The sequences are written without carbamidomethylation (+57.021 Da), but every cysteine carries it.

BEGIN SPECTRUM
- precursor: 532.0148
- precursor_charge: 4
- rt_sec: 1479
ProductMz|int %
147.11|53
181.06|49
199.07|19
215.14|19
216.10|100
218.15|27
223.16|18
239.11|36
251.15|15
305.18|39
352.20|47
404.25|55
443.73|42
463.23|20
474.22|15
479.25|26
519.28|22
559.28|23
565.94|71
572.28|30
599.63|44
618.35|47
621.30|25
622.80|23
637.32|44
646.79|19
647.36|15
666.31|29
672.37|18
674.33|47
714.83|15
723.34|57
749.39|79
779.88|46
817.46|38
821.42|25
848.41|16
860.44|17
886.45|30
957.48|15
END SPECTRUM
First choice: SQLTHINSTGEAHMVDVSAK
Estimated confidence: high
Modifications: none
Theoretical neutral mass: 2124.0270 Da
Error: +1.5 ppm
Matched intensity: 77%
Cleavages seen: 17 of 19
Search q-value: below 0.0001
Observed mass: 2124.030 Da
Assigned peaks: 147.11 [y1], 199.07 [b2-NH3], 215.14 [internal-LT], 216.10 [b2], 218.15 [y2], 223.16 [internal-HI-CO], 239.11 [internal-TH], 251.15 [internal-HI], 305.18 [y3], 352.20 [internal-LTH], 404.25 [y4], 443.73 [y8(2+)], 479.25 [y9(2+)], 519.28 [y5], 565.94 [y16(3+)], 572.28 [y11(2+)], 599.63 [y17(3+)], 618.35 [y6], 622.80 [y12(2+)], 637.32 [y18(3+)], 666.31 [y13(2+)], 714.83 [y14-NH3(2+)], 723.34 [y14(2+)], 749.39 [y7], 779.88 [y15(2+)], 848.41 [y16(2+)], 886.45 [y8], 957.48 [y9]

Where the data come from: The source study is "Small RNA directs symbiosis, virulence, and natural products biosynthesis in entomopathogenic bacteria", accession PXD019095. The origin of the sample is Photorhabdus laumondii. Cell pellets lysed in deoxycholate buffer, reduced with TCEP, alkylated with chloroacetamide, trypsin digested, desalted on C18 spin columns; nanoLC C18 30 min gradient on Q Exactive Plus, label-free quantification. The proteins were cleaved with trypsin.